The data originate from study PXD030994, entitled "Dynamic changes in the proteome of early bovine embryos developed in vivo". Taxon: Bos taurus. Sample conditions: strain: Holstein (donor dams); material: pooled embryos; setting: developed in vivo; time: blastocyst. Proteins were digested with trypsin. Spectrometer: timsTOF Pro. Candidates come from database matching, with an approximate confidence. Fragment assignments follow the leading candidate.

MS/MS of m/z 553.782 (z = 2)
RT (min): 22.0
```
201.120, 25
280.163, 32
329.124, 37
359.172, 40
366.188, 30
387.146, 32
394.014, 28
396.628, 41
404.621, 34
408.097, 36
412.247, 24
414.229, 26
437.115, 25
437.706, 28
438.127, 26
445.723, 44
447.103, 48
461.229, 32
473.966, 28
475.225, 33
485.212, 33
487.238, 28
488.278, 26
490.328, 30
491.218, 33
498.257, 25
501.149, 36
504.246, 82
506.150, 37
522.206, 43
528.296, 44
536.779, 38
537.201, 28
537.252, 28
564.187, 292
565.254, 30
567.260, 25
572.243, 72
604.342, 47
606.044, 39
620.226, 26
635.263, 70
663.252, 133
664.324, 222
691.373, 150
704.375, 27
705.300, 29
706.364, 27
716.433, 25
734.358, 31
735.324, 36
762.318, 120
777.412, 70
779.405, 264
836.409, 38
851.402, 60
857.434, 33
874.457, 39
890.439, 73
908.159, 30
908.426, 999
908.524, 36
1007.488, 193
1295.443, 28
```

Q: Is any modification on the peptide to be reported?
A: Yes. Modification list: carbamidomethylation on C4 and carbamidomethylation on C6.

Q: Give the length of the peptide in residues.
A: It has 10 residues.

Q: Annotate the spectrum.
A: 604.34 -> y5; 691.37 -> y6 +S; 851.40 -> y7 +C(cam); 908.43 -> y8 +G; 1007.49 -> y9 +V; 504.25 -> y9^2; 663.25 -> b6; 762.32 -> b7 +V; 485.21 -> b5-H2O; 359.17 -> internal-C(cam)VV; 408.10 -> internal-C(cam)SC(cam)

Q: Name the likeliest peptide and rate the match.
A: VVGC(cam)SC(cam)VVVK [99%]

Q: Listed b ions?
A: b6 and b7.

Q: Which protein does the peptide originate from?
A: Small ribosomal subunit protein eS12 (RPS12, Q76I81), residues 103 to 112.